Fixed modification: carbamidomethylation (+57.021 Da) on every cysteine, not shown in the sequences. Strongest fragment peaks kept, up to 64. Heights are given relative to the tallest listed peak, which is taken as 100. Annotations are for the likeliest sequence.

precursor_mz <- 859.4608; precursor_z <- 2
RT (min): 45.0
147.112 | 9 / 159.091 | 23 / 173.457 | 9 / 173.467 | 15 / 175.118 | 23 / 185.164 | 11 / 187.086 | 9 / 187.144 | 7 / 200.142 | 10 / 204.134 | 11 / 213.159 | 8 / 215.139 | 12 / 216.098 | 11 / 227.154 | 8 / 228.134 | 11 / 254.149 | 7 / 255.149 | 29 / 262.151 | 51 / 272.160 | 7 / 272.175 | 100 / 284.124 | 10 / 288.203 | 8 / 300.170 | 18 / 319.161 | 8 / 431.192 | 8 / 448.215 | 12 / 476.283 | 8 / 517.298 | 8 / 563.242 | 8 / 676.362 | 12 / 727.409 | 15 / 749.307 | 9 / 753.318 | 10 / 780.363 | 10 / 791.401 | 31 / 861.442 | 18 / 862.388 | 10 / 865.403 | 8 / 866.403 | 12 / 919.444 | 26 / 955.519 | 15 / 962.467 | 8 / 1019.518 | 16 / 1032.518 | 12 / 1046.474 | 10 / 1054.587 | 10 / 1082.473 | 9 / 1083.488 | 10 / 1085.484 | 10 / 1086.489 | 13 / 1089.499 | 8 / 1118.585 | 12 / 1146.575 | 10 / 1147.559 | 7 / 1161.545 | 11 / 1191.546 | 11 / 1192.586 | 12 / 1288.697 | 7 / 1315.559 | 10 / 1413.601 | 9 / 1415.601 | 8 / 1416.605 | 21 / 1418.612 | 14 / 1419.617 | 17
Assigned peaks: y(1) 175.118; y(2) 288.203; y(7) 791.401; y(9) 1019.518; y(10) 1118.585; y(12) 1288.697; b(2) 215.139; y(7)-CH4SO 727.409; y(9)-CH4SO 955.519; y(10)-CH4SO 1054.587; a(2) 187.144
Proposed sequence: ITNTGLVEVPM[Oxidation]GTTLR
Match confidence: 0.90
Modified residues: oxidation on M11 | Calculated monoisotopic mass: 1716.9080 Da | Mass error: -0.6 ppm | Share of listed intensity explained: 18% | Bonds covered: 7 of 15 | Neutral mass: 1716.907 Da

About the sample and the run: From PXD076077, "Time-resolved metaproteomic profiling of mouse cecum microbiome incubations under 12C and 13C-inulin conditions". The protease here was trypsin. MS2 spectra: HCD, acquired on Orbitrap Fusion.